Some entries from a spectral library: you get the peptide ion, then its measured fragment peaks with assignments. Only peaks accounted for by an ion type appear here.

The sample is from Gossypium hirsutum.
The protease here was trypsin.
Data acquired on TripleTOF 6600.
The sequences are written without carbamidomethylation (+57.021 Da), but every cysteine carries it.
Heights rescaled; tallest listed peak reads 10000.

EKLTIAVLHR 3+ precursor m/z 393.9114
[
213.1370 <1494> = y3 2+;
240.1370 <1823> = b2-H2O;
312.1760 <4387> = y2;
319.7010 <1274> = b6-H2O 2+;
425.2660 <10000> = y3;
454.2690 <1374> = b4-H2O;
472.2810 <1750> = b4;
524.3250 <6714> = y4;
567.3530 <4210> = b5-H2O;
585.3540 <1457> = b5;
656.3920 <2071> = b6;
922.5810 <6815> = y8
]
Posterior probability: 99%